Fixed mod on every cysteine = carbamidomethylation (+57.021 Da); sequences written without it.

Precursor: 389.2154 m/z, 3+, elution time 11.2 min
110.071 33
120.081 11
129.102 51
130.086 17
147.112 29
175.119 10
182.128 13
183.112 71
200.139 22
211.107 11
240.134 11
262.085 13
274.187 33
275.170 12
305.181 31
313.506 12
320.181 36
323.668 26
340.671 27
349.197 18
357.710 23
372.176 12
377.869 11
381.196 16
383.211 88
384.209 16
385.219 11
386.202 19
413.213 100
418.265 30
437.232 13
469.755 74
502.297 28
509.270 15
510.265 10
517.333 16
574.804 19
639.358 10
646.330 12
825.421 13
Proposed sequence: QVLGEHVQQK, 0.99
Modifications: none | Chemical formula: C50H84N16O16 | Theoretical neutral mass: 1164.6251 Da | Matched intensity: 63% | Bonds covered: 6 of 9 | Stretches of unproven order: Q1-V2, G4-E5, V7-Q8
Peak assignments: {"413.213": "y7^2", "383.211": "prec-H2O^3", "469.755": "y8^2", "129.102": "y1-H2O", "320.181": "y5^2", "110.071": "Imm-H", "147.112": "y1", "502.297": "y4", "323.668": "b6-H2O^2", "200.139": "a2", "386.202": "y3-NH3", "130.086": "y1-NH3", "509.270": "b5-H2O", "437.232": "b8-H2O^2", "825.421": "y7", "275.170": "y2", "313.506": "y8^3", "646.330": "b6-H2O", "385.219": "y3-H2O", "211.107": "b2-NH3", "639.358": "y5", "510.265": "b9^2"}

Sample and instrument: Sample conditions: material: biological traces on historical clothing; extract: SDS-PAGE single band, trypsin digest. Proteins were digested with trypsin. Acquisition instrument: Orbitrap Astral.